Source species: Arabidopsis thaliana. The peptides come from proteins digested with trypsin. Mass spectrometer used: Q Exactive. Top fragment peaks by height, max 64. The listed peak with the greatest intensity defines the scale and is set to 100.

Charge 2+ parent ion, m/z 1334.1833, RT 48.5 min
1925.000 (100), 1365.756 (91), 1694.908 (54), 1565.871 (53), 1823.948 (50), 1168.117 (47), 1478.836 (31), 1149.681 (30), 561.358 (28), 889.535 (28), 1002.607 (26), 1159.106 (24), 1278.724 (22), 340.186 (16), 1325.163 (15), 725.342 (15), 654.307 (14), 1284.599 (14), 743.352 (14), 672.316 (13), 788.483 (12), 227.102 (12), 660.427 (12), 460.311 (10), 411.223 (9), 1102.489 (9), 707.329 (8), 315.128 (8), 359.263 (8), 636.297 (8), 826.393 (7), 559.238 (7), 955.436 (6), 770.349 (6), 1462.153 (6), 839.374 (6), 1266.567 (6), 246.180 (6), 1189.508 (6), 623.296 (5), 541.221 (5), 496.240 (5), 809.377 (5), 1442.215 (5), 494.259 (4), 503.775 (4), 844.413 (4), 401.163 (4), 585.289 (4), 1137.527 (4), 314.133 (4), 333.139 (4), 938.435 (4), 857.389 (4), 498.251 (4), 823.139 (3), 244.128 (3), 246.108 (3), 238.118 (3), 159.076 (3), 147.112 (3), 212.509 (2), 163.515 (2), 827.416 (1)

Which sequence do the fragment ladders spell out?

The precursor m/z of 1334.1833 at charge 2+ translates to a neutral mass of 2666.352 Da.

y ions in order from the C-terminus, measured from water plus a proton (19.018):
y1 147.112: +128.094 = K
y2 246.180: +99.068 = V
y3 359.263: +113.083 = L/I
y4 460.311: +101.048 = T
y5 561.358: +101.047 = T
y6 660.427: +99.069 = V
y7 788.483: +128.056 = Q
y8 889.535: +101.052 = T
y9 1002.607: +113.072 = L/I
y10 1149.681: +147.074 = F
y11 1278.724: +129.043 = E
y12 1365.756: +87.032 = S
y13 1478.836: +113.080 = L/I
y14 1565.871: +87.035 = S
y15 1694.908: +129.037 = E
y16 1823.948: +129.040 = E
y17 1925.000: +101.052 = T
Last y ion to MH+: 742.36 = an open gap

b fragments, read from the N-terminus, starting with one proton (1.007):
b2 159.076: +158.069 = a gap, perhaps A + S, or G + T
b3 246.108: +87.032 = S
b4 333.139: +87.031 = S
b6 559.238: +226.099 = a gap, perhaps E + P
b7 672.316: +113.078 = L/I
b8 743.352: +71.036 = A
b? 1102.489: +359.137 = an open gap
b? 1189.508: +87.019 = S

From these steps alone: [158.069]SS[226.099]LATEESLSEFLTQVTTLVK. Each L may be isoleucine.

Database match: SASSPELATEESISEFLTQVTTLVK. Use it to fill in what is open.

158.069 = SA (calculated 158.069)
226.099 = PE (calculated 226.095)
Its calculated mass is 2666.354 Da, and the precursor gives 2666.352.

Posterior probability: 99%
Peak assignments:
y1 +K	147.112
y2 +V	246.180
y3 +L	359.263
y4 +T	460.311
y5 +T	561.358
y6 +V	660.427
y7 +Q	788.483
y8 +T	889.535
y9 +L	1002.607
y10 +F	1149.681
y11 +E	1278.724
y12 +S	1365.756
y13 +I	1478.836
y14 +S	1565.871
y15 +E	1694.908
y16 +E	1823.948
y17 +T	1925.000
y21^2	1168.117
b2 +SA	159.076
b3 +S	246.108
b4 +S	333.139
b6 +PE	559.238
b7 +L	672.316
b8 +A	743.352
b11 +TEE	1102.489
b12 +S	1189.508
y21-H2O^2	1159.106
b4-H2O	315.128
b6-H2O	541.221
b7-H2O	654.307
b8-H2O	725.342
b9-H2O	826.393
b10-H2O	955.436
b13-H2O	1284.599
prec-H2O^2	1325.163
int PE	227.102
int SPE	314.133
int PEL	340.186
int SSPE	401.163
int PELA	411.223